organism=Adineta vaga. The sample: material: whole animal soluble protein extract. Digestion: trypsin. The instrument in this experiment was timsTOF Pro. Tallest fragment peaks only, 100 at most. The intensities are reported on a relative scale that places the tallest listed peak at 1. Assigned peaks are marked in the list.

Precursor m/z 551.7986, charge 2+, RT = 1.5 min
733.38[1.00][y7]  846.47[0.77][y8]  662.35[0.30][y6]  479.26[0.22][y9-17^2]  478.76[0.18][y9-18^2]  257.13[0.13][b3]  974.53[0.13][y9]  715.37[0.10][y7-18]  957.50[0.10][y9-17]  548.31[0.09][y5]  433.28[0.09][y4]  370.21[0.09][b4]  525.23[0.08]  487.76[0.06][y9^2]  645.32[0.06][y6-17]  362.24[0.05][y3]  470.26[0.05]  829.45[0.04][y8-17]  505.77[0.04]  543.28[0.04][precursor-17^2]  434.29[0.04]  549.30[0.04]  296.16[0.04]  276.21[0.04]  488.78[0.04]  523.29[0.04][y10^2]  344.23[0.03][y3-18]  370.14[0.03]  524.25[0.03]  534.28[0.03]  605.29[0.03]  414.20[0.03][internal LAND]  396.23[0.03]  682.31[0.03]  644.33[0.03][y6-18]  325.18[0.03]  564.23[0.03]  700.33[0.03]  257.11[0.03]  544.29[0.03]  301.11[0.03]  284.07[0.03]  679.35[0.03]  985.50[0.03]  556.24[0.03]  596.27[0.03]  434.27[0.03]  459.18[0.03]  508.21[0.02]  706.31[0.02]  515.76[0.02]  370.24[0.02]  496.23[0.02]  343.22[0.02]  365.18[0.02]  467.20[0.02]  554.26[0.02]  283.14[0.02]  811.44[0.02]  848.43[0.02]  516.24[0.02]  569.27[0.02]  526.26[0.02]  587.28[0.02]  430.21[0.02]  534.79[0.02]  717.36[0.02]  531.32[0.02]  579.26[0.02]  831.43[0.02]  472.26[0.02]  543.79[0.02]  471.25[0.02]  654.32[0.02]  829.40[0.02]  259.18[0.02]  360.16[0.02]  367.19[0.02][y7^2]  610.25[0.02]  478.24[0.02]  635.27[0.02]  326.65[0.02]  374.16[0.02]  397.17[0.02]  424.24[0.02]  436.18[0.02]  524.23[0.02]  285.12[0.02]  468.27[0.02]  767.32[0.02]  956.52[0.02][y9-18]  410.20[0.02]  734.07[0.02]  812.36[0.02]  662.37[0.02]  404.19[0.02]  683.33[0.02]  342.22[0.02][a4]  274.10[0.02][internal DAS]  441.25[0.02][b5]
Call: GAQLANDASKK
Probability correct: 0.99
Competing matches: nothing close
Modified residues: none; Theoretical neutral mass: 1101.5778 Da; Explained intensity: 67%; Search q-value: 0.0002; Residues the ladder does not order: S9-K11